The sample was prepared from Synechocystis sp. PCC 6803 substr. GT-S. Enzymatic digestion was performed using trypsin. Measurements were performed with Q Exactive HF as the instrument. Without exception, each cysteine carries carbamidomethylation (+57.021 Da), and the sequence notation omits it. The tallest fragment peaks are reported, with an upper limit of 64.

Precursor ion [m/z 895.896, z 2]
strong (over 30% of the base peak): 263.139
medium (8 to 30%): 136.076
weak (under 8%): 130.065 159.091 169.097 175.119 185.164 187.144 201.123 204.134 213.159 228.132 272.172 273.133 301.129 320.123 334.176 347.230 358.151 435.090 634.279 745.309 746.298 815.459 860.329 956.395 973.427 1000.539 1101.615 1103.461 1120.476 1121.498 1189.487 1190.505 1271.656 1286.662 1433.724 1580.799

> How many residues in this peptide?
15 residues long.

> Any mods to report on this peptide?
No, nothing to report.

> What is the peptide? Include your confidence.
NWGMQQDLFSYSAPF
Confidence: high
Alternatives: none close

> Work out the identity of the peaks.
* 263.139 = y2
* 334.176 = y3
* 301.129 = b2
* 358.151 = b3
* 745.309 = b6
* 860.329 = b7
* 973.427 = b8
* 956.395 = b8-NH3
* 1103.461 = b9-NH3
* 273.133 = a2
* 169.097 = int AP
* 136.076 = imm(Y)
* 159.091 = imm(W)

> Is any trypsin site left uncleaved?
No missed sites.

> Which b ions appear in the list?
b2, b3, b6, b7 and b8.

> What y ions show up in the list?
y2 and y3.